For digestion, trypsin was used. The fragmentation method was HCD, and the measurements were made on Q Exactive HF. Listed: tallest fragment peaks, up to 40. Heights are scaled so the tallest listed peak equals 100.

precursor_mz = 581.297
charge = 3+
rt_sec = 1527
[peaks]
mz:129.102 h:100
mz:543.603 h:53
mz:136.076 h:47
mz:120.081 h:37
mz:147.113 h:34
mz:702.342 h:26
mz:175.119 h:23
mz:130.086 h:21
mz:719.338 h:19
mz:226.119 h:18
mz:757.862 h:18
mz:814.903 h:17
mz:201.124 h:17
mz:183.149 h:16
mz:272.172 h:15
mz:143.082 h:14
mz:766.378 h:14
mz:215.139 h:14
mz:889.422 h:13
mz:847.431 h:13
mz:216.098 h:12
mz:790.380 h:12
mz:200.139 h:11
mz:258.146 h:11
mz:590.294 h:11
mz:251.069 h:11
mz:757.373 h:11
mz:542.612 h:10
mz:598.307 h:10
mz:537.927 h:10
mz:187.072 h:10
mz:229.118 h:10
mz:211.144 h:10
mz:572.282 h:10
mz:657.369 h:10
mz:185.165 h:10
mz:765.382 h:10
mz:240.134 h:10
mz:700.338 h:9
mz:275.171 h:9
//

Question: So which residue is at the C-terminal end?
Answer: Lysine, i.e. K.

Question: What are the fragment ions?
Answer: 147.113 (y1 +K) | 275.171 (y2 +Q) | 590.294 (y4 +WE) | 719.338 (y5 +E) | 847.431 (y6 +K) | 702.342 (y11²⁺) | 766.378 (y12²⁺ +Q) | 814.903 (y13²⁺ +P) | 543.603 (y13³⁺) | 211.144 (b2 +LP) | 129.102 (y1-H2O) | 130.086 (y1-NH3) | 258.146 (y2-NH3) | 572.282 (y4-H2O) | 757.373 (y12-H2O²⁺) | 757.862 (y12-NH3²⁺) | 183.149 (a2)

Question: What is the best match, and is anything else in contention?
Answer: LPQAQEEVKEWEQK (0.99)